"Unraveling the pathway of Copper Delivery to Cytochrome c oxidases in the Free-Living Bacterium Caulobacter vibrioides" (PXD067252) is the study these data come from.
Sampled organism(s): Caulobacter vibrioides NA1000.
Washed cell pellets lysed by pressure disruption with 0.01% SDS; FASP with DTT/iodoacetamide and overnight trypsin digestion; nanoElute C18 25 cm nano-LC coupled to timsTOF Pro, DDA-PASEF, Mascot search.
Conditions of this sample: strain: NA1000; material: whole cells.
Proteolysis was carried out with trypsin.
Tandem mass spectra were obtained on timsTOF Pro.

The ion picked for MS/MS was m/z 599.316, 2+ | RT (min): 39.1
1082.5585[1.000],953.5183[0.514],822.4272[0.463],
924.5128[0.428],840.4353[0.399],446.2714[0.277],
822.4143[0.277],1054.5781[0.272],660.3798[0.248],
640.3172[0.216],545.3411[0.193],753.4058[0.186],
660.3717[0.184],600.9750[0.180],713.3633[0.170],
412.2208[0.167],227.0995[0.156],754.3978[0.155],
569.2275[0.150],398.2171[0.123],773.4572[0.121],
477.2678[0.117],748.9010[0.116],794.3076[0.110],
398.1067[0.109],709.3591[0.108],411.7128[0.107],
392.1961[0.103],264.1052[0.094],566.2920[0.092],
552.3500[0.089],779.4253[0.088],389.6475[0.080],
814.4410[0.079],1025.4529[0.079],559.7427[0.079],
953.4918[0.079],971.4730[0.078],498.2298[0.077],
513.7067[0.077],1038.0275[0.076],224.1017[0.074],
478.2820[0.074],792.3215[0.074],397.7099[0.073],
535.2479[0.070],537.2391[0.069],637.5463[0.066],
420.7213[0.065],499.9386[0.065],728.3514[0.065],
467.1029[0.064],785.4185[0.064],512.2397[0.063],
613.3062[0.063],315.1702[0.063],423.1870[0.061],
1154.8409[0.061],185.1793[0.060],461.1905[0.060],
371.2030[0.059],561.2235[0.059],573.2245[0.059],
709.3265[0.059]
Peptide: ARWPEISIEP, secure
Mods: none
Elemental formula: C55H84N14O16
Theoretical neutral mass: 1196.6190 Da
Intensity explained: 35%
From protein: Nucleotidyltransferase family protein (CCNA_03330, A0A0H3CBB4)
Position in protein: 185-194
Measured neutral mass: 1196.617 Da
Fragment matches:
1082.5585[1.000] "b9",953.5183[0.514] "b8",822.4272[0.463] "b7-H2O",
924.5128[0.428] "?",840.4353[0.399] "b7",446.2714[0.277] "?",
822.4143[0.277] "?",1054.5781[0.272] "?",660.3798[0.248] "?",
640.3172[0.216] "b5",545.3411[0.193] "?",753.4058[0.186] "b6",
660.3717[0.184] "?",600.9750[0.180] "?",713.3633[0.170] "?",
412.2208[0.167] "?",227.0995[0.156] "y2-H2O",754.3978[0.155] "?",
569.2275[0.150] "?",398.2171[0.123] "?",773.4572[0.121] "?",
477.2678[0.117] "b8++",748.9010[0.116] "?",794.3076[0.110] "?",
398.1067[0.109] "?",709.3591[0.108] "?",411.7128[0.107] "b7-H2O++",
392.1961[0.103] "?",264.1052[0.094] "?",566.2920[0.092] "?",
552.3500[0.089] "?",779.4253[0.088] "?",389.6475[0.080] "?",
814.4410[0.079] "?",1025.4529[0.079] "?",559.7427[0.079] "?",
953.4918[0.079] "?",971.4730[0.078] "?",498.2298[0.077] "?",
513.7067[0.077] "?",1038.0275[0.076] "?",224.1017[0.074] "?",
478.2820[0.074] "?",792.3215[0.074] "?",397.7099[0.073] "?",
535.2479[0.070] "?",537.2391[0.069] "?",637.5463[0.066] "?",
420.7213[0.065] "b7++",499.9386[0.065] "?",728.3514[0.065] "?",
467.1029[0.064] "?",785.4185[0.064] "?",512.2397[0.063] "?",
613.3062[0.063] "?",315.1702[0.063] "?",423.1870[0.061] "?",
1154.8409[0.061] "?",185.1793[0.060] "?",461.1905[0.060] "?",
371.2030[0.059] "?",561.2235[0.059] "?",573.2245[0.059] "?",
709.3265[0.059] "?"